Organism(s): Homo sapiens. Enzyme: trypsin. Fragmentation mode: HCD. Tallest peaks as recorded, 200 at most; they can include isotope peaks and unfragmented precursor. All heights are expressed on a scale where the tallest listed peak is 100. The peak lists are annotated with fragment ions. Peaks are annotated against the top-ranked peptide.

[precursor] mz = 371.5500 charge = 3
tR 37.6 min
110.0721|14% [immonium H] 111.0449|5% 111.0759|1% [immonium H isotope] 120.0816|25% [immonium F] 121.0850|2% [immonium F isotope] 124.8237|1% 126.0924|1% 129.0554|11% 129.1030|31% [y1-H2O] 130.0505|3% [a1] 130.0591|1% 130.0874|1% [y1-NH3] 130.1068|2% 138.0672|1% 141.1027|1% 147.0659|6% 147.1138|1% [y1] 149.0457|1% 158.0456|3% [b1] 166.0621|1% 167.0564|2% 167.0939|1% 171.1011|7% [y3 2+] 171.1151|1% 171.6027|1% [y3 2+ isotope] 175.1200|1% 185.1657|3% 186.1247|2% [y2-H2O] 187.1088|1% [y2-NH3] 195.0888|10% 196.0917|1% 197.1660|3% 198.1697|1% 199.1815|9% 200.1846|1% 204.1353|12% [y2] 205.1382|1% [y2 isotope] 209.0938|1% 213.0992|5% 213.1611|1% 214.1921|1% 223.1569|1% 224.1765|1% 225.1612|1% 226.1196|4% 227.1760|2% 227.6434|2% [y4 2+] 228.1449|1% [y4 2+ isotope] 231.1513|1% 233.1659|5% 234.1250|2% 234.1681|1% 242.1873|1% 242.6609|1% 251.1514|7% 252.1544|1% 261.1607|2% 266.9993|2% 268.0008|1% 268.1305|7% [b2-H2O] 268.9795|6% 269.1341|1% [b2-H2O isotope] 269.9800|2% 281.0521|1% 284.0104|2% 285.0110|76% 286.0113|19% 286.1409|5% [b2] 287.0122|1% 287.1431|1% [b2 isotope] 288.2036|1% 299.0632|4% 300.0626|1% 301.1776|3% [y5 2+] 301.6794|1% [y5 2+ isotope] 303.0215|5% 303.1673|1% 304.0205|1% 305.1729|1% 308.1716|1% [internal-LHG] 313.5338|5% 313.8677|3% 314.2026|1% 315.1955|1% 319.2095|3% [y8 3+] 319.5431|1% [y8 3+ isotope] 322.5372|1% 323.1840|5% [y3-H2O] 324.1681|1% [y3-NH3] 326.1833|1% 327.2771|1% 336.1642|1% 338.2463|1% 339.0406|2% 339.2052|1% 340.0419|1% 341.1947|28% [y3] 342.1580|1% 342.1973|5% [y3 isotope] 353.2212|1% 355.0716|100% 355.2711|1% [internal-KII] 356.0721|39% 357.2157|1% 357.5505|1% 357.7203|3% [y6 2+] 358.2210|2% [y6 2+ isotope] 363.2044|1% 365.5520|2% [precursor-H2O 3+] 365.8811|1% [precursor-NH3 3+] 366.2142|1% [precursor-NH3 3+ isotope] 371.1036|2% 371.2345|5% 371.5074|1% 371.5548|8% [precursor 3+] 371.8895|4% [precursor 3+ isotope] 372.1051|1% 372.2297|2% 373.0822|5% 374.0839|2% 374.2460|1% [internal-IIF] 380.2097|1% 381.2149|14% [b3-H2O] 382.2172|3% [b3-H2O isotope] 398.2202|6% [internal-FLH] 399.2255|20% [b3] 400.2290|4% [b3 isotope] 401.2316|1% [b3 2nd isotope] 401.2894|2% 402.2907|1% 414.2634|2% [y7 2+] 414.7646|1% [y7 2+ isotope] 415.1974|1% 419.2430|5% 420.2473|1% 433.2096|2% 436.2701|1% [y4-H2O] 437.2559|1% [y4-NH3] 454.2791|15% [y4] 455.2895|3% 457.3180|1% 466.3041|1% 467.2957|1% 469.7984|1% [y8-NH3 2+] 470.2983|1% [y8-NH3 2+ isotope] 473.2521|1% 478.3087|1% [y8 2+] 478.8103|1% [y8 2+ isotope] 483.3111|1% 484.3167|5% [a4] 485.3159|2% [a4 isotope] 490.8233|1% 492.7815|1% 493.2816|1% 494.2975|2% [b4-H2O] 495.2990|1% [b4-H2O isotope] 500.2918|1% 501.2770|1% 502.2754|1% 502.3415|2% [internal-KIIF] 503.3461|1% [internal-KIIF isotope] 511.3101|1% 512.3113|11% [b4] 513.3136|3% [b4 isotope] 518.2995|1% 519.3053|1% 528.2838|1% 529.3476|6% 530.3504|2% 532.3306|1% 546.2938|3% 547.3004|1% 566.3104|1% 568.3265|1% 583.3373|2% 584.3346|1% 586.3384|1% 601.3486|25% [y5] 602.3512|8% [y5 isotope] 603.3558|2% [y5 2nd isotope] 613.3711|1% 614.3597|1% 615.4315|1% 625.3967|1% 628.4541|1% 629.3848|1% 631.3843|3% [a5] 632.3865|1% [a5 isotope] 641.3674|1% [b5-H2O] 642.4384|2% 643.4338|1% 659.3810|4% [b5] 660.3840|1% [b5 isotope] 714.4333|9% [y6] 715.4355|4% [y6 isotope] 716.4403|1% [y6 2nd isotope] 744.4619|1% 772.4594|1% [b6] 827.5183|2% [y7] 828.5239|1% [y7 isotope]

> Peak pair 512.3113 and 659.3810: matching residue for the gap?
Difference 147.0697, in line with phenylalanine (F) (residue mass 147.0684).

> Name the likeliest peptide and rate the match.
- (+42.01)-DKIIFLHGK - 90%